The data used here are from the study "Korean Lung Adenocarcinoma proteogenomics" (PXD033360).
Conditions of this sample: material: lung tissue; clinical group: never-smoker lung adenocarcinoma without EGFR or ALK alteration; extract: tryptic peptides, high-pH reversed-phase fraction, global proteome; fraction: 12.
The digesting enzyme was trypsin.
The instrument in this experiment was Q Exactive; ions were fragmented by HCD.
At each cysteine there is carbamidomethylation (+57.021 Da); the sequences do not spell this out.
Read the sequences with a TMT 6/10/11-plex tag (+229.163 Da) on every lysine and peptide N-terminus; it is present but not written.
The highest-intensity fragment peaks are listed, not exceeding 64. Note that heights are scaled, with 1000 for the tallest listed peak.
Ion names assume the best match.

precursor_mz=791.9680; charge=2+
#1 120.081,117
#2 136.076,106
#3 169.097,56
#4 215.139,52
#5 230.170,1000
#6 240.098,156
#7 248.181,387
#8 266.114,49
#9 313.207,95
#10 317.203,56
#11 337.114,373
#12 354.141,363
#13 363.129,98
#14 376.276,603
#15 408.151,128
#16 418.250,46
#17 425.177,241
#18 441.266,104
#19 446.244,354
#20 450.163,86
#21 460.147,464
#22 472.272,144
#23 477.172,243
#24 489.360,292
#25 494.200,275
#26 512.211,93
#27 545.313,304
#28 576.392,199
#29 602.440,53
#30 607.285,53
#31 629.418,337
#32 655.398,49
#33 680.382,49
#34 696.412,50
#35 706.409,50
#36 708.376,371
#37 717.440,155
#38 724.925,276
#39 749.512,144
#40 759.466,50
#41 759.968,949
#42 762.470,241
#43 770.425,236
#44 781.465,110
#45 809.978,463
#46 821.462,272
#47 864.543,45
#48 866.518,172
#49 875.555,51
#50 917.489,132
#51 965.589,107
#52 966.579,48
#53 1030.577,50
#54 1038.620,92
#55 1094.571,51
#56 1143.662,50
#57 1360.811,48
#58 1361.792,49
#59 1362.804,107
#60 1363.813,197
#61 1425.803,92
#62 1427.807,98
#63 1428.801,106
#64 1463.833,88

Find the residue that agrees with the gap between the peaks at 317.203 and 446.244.
The distance between the peaks is 129.041, which fits the residue mass of glutamate (E), 129.043.

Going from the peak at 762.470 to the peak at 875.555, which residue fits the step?
The residue matching the gap of 113.085 is leucine or isoleucine (L/I), residue mass 113.084.

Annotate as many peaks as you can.
ion	m/z
y1	376.276
y2	489.360
y3	576.392
y4	762.470
y5	875.555
y6	1038.620
b1	317.203
b2	446.244
b3	545.313
b4	708.376
b5	821.462
b7	1094.571
a2	418.250
a4	680.382
immonium Y	136.076
intact tag	230.170

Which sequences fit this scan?
SEVYIWSLK
Reliability: high, 99%

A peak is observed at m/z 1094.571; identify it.
The peak at m/z 1094.571 is assigned to b7, which represents the first 7 residues (SEVYIWS), charge 1+.